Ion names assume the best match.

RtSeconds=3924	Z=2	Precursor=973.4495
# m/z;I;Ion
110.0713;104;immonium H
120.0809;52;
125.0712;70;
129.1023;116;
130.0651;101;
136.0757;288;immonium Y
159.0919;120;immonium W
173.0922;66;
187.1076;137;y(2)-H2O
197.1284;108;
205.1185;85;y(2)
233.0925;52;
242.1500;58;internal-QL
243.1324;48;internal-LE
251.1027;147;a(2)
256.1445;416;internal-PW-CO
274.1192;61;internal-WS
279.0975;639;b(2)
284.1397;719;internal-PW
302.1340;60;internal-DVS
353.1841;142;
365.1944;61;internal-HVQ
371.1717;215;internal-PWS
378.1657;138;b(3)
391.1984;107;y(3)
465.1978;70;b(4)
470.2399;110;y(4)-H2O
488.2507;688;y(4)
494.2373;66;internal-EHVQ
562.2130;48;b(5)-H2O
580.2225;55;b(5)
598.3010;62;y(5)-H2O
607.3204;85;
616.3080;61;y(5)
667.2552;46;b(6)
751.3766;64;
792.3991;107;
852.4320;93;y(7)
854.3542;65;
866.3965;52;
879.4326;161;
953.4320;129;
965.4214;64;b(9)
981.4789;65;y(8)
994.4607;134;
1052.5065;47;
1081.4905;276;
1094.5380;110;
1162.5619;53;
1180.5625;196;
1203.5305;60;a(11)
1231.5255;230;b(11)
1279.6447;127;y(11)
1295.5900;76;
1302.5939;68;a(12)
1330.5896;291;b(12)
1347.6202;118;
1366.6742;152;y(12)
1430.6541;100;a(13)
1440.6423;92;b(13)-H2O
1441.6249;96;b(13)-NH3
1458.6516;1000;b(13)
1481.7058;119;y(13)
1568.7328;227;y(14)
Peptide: YDVSDSGQLEHVQPWSV
Conf.: secure, 99%
PTMs: none; Chemical formula: C86H124N22O30; Theoretical neutral mass: 1944.8854 Da; Bond coverage: 12 of 16; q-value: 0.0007; From protein: ATP-dependent 6-phosphofructokinase, platelet type (PFKP, Q01813); Taxon: Homo sapiens; Order taken from the database: Y1-D2, G7-L9, S16-V17

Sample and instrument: The study covers Escherichia coli and Homo sapiens. The sample: strain: A549; material: cells. The analysis was done without digesting the sample with a protease. The peptide ions were fragmented by HCD; the mass spectrometer was Orbitrap Exploris 480.